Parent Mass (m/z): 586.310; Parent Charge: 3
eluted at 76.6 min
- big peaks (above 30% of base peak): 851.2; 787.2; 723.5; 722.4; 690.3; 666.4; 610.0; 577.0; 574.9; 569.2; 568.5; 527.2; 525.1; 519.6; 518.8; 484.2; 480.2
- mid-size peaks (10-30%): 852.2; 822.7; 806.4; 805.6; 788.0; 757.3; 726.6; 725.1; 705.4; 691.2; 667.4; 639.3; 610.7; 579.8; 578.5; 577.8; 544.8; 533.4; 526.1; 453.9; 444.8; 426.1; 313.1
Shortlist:
* VPFYGQTLEELGLYK [good]
Modifications: none
Molecular formula: C84H125N17O24
Bonds covered: 4 of 14
Residues whose order the peaks leave open: V1-Q6, T7-L8, E10-L11, G12-K15
Marked peaks: {"480.2": "y4", "722.4": "y6", "851.2": "y7", "444.8": "b8-H2O^2+", "639.3": "b11^2+", "453.9": "b8^2+", "426.1": "y7^2+", "533.4": "y9^2+", "705.4": "y6-NH3"}

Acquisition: Cleaved with trypsin. Fragmentation by CID. The fragment scans are low resolution (about ±0.5 m/z).